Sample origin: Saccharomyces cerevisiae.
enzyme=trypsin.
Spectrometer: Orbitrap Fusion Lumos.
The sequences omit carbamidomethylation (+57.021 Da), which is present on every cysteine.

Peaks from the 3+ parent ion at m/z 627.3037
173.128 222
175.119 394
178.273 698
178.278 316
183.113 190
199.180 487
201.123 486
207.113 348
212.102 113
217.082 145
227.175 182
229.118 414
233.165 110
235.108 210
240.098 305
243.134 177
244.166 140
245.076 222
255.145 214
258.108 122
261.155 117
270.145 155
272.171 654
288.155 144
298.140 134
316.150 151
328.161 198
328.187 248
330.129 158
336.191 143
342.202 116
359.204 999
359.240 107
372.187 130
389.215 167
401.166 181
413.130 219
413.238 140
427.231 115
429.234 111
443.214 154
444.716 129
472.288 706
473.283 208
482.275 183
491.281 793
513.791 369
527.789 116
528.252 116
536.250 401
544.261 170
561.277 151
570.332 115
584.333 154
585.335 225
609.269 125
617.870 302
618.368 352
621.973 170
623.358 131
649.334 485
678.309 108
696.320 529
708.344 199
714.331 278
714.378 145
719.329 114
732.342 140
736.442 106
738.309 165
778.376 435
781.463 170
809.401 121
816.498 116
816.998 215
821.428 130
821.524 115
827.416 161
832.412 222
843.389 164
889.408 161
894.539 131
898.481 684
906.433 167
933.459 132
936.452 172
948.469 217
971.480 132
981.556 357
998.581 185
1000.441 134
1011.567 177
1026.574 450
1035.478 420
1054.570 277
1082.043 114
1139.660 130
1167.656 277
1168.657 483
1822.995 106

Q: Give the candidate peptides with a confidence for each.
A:
* LDVDTSTIEQELM[Oxidation]QNK	0.99

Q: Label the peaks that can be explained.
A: {"201.123": "a2", "649.334": "y5", "778.376": "y6", "1035.478": "y8", "229.118": "b2", "536.250": "y4", "714.331": "b7-18", "328.187": "b3", "585.335": "y5-64", "544.261": "b5", "906.433": "y7", "389.215": "y3", "827.416": "b8-18", "889.408": "y7-17", "443.214": "b4", "714.378": "y6-64", "732.342": "b7", "971.480": "y8-64", "372.187": "y3-17", "444.716": "y7-18(2+)", "261.155": "y2"}

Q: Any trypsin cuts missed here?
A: Missed sites: 0.

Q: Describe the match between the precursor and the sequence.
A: Theoretical m/z = 627.3033, thus error = +0.6 ppm.